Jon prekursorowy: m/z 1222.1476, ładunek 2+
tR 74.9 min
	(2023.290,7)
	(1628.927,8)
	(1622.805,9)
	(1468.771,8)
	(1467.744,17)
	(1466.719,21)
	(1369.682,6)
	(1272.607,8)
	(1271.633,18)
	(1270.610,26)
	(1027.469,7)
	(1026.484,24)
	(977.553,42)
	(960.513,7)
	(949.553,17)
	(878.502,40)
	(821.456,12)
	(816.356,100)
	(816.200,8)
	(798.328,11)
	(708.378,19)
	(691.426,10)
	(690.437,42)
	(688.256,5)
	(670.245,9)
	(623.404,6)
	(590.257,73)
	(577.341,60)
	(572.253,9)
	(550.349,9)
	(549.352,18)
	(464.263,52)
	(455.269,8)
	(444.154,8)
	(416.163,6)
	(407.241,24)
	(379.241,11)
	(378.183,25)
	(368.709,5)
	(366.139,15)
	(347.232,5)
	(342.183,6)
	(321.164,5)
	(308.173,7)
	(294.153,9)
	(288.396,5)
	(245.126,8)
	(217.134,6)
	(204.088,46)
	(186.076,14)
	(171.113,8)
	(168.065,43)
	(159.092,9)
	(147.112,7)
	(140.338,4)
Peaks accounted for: 147.11 y1 +K, 321.16 y2 +C(pam), 378.18 y3 +G, 590.26 y5 +PD, 816.36 y7 +PE, 1026.48 y9 +PI, 1270.61 y11 +PF, 1369.68 y12 +V, 1466.72 y13 +P, 1622.81 y15 +GV, 171.11 b2 +AV, 407.24 b4 +VH, 464.26 b5 +G, 577.34 b6 +I, 690.44 b7 +L, 821.46 b8 +M, 878.50 b9 +G, 977.55 b10 +V, 572.25 y5-H2O, 379.24 a4, 549.35 a6, 217.13 int PF-CO, 245.13 int PF, 294.15 int VHG, 308.17 int HGI, 342.18 int PFP, 444.15 int PDGC(pam), 670.25 int PEPDGC(pam)
Putative peptide: AVVHGILMGVPVPFPIPEPDGC(pam)K (90%)
Mods: propionamide on C22
Elemental formula: C113H179N27O29S2
Protein: NPC intracellular cholesterol transporter 2 (NPC2, P61916)
Residues: 72-94
Species: Homo sapiens

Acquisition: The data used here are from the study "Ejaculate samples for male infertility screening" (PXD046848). The biological material was derived from Homo sapiens. The study compares the proteome of whole ejaculate with the proteomes of seminal plasma and spermatozoa separated from the same ejaculate. The aim is to judge whether ejaculate can serve as a simple specimen for protein markers of male fertility. Semen came from three healthy normozoospermic fertile donors; each fraction was measured by label-free shotgun proteomics with technical replicate injections. The sample: material: seminal plasma; clinical group: healthy normozoospermic fertile. The proteins had been digested by trypsin. Note that the instrument was Q Exactive HF.